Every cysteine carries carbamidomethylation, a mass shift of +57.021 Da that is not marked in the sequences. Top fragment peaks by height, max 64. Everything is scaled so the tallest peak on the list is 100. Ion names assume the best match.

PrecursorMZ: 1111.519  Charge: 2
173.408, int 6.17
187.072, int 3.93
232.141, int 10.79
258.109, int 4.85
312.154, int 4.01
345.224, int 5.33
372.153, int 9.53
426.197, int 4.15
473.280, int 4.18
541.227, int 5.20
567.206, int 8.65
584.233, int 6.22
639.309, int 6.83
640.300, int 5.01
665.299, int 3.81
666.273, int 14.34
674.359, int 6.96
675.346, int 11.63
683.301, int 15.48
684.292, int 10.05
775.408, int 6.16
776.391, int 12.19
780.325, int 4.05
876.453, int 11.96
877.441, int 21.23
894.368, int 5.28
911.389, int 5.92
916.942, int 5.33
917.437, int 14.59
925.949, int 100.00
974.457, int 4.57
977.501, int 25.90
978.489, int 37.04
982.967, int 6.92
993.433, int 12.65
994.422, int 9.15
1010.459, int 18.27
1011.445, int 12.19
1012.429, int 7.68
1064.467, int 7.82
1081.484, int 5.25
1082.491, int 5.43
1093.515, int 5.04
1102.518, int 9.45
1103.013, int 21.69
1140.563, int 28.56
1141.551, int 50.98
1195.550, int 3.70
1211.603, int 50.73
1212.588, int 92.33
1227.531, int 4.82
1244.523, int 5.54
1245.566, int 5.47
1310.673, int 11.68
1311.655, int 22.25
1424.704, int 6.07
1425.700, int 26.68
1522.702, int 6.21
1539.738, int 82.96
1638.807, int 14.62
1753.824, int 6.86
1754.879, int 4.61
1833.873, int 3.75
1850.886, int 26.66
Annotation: y2 +GR 232.141 | y3 +L 345.224 | y4 +Q 473.280 | y6 +SN(deam) 675.346 | y7 +T 776.391 | y8 +T 877.441 | y9 +T 978.489 | y10 +Y 1141.551 | y11 +A 1212.588 | y12 +V 1311.655 | y13 +N 1425.700 | y14 +N 1539.738 | y15 +V 1638.807 | y16 +D 1753.824 | y17 +P 1850.886 | y17²⁺ 925.949 | y18²⁺ +N 982.967 | b2 +AD 187.072 | b3 +A 258.109 | b4 +N 372.153 | b6 +PD 584.233 | b7 +V 683.301 | b9 +NN 911.389 | b10 +V 1010.459 | b11 +A 1081.484 | y11-NH3 1195.550 | y14-NH3 1522.702 | y17-NH3 1833.873 | y17-H2O²⁺ 916.942 | y17-NH3²⁺ 917.437 | y18-NH3²⁺ 974.457 | b6-NH3 567.206 | b7-NH3 666.273 | b8-NH3 780.325 | b9-NH3 894.368 | b10-NH3 993.433 | b11-NH3 1064.467 | b12-NH3 1227.531 | p-H2O²⁺ 1102.518 | p-NH3²⁺ 1103.013 | int. PDV 312.154 | int. NPDV 426.197 | int. PDVNNV 639.309 | b11 iso1 1082.491
Ranking:
1. ADANPDVNNVAYTTTSN(deam)QLGR, probability 80%
2. ADANPDVNNVAYTTTSNQ(deam)LGR, probability 10%
The peaks do not settle the modification site.
Protein: cytochrome-c oxidase (ctaC2, A0A0D8FR91); Taxon: Ferrimicrobium acidiphilum; Neutral mass: 2221.023 Da

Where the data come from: The biological source of the sample is Ferrimicrobium acidiphilum DSM 19497. The sample: strain: DSM 19497; material: cells. The protein sample was treated with trypsin for digestion. The fragmentation method was HCD, and the measurements were made on Orbitrap Fusion.